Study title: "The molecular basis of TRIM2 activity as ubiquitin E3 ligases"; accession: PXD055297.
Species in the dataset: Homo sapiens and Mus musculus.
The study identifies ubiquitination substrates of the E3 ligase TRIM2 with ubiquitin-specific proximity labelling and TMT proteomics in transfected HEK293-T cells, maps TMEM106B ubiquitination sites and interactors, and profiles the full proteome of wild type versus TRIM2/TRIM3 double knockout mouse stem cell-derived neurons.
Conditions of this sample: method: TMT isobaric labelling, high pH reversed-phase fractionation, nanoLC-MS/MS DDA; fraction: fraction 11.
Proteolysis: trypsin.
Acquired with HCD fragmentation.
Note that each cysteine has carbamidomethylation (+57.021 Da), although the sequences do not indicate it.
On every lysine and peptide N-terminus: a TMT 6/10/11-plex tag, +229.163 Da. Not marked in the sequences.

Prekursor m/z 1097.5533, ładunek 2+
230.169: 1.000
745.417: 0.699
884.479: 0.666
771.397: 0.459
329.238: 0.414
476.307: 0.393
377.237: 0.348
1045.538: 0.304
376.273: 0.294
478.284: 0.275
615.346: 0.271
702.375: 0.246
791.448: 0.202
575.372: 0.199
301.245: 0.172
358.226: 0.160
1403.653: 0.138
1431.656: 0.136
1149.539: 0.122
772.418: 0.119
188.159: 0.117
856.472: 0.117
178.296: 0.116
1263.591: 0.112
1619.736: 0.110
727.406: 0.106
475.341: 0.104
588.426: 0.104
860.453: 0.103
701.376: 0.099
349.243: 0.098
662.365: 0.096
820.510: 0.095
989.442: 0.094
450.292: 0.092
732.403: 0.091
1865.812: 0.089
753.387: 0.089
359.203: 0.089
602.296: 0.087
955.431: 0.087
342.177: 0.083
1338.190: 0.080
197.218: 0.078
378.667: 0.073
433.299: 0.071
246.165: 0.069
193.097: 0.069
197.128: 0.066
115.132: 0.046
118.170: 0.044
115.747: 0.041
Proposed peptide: VFVTDENDNAPVFASPSR
Confidence: 0.90
Chemical formula: C94[13C]4H149N24[15N]O32
Precursor error: +0.7 ppm
Intensity explained: 35%
Bond coverage: 8 of 17
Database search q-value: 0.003
Peak identities:
tag ion	230.169
b1+	329.238
b2+	476.307
y10+	1045.538
b5+	791.448
b3+	575.372
a1+	301.245
y13+	1403.653
b9+	1263.591
y15+	1619.736
y8+	860.453
y3+	359.203
y3-NH3+	342.177